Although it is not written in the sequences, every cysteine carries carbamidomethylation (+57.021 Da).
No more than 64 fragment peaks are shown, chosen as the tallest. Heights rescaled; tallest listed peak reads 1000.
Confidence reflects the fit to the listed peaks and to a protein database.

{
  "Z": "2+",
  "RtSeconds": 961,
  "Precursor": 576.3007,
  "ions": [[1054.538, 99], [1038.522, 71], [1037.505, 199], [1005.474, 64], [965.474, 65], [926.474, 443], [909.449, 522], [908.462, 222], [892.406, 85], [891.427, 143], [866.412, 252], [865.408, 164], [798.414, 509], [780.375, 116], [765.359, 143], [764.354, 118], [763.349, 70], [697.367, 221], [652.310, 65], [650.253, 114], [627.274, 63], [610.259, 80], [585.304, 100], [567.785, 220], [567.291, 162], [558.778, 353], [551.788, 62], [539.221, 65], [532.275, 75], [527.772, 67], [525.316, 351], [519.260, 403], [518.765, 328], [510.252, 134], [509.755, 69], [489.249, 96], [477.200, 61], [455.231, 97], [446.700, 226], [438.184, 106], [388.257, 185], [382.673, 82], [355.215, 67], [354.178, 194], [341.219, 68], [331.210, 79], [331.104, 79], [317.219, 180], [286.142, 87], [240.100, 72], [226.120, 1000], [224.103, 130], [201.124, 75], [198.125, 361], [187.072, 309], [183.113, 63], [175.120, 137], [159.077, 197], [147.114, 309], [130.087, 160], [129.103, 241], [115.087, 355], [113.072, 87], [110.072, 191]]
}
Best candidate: PQQTGDHAGIK
Conf.: 90%
Lower-ranked matches: nothing close
PTMs: none | Explained intensity: 65% | Precursor neutral mass: 1150.587 Da
Marked peaks:
226.12	b2
909.45	y9-NH3
798.41	y8
926.47	y9
519.26	y10-NH3^2
198.13	a2
525.32	y5
518.77	y10-H2O^2
147.11	y1
129.10	y1-H2O
446.70	b9^2
908.46	y9-H2O
697.37	y7
567.79	prec-NH3^2
1037.51	y10-NH3
159.08	internal TG
354.18	b3
110.07	immonium H
388.26	y4
317.22	y3
567.29	prec-H2O^2
130.09	y1-NH3
438.18	b9-NH3^2
1054.54	y10
455.23	b4
892.41	b9
382.67	b7^2
527.77	y10^2
1005.47	b10
627.27	b6

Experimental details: Source organism: Homo sapiens. The protein sample was treated with trypsin for digestion. The instrument in this experiment was Q Exactive; ions were fragmented by HCD.